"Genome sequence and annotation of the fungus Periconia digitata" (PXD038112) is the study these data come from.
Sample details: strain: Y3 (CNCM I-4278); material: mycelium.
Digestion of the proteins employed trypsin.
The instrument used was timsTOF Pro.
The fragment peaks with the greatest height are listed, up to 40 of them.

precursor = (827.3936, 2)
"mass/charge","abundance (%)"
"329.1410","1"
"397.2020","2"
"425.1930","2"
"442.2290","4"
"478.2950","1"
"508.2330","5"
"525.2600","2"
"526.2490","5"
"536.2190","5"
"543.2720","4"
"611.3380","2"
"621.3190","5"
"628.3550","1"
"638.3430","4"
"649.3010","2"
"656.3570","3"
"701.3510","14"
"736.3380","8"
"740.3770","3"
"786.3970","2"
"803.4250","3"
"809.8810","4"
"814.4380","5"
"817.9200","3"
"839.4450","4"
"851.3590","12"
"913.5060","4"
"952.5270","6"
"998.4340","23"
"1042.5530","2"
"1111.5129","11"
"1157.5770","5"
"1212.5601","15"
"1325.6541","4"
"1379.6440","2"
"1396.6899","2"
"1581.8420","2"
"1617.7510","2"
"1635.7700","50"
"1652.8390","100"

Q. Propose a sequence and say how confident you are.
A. QEALTLFDSIC(cam)NSR
Estimated confidence: 0.99

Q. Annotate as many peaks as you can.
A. b3 (329.1410), b4-NH3 (425.1930), b4 (442.2290), b5-H2O (525.2600), b5-NH3 (526.2490), y4 (536.2190), b5 (543.2720), b6-H2O (638.3430), y5 (649.3010), b6 (656.3570), y6 (736.3380), b7-NH3 (786.3970), b7 (803.4250), y7 (851.3590), y8 (998.4340), y9 (1111.5129), y10 (1212.5601), y11 (1325.6541), y12-NH3 (1379.6440), y12 (1396.6899)

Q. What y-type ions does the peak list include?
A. y4, y5, y6, y7, y8, y9, y10, y11 and y12.